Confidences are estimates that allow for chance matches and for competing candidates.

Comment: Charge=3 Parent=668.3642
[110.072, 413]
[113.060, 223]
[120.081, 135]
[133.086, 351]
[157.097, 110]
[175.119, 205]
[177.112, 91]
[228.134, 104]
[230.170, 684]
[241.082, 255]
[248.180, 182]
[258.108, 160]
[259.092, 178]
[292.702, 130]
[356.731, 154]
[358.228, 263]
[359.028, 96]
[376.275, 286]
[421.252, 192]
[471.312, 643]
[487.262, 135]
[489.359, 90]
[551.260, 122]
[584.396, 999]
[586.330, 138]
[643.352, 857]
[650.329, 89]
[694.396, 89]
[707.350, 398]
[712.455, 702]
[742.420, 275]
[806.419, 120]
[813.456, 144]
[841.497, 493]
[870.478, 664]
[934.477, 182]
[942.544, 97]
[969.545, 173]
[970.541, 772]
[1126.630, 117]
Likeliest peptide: (+229.16)-QLLQEEVGAVGVQTM(+15.99)R (99%)
Formula: C82[13C]4H148N23[15N]O28S | Mass error: -0.6 ppm | Bond coverage: 13 of 15 | Organism: Equus caballus | Precursor neutral mass: 2002.071 Da | Residues the ladder does not order: Q13-M15
Marked peaks: {"157.097": "VG internal", "175.119": "y1", "228.134": "VQ internal", "230.170": "intact tag", "241.082": "EE-H2O internal", "258.108": "QE internal", "259.092": "EE internal", "358.228": "b1", "471.312": "b2", "487.262": "y4-CH4SO", "551.260": "y4", "584.396": "b3", "586.330": "y5-CH4SO", "643.352": "y6-CH4SO", "650.329": "y5", "707.350": "y6", "712.455": "b4", "742.420": "y7-CH4SO", "806.419": "y7", "813.456": "y8-CH4SO", "841.497": "b5", "870.478": "y9-CH4SO", "934.477": "y9", "942.544": "a6", "969.545": "y10-CH4SO", "970.541": "b6", "1126.630": "b8"}

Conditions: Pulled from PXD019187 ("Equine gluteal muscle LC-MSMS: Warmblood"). The sample is from Equus caballus. Conditions of this sample: strain: Warmblood; material: gluteus medius muscle; mixed groups: myofibrillar myopathy and control horses in one TMT10 set; extract: RIPA buffer protein extract, tryptic peptides. Protease: trypsin. These spectra were measured on Q Exactive HF.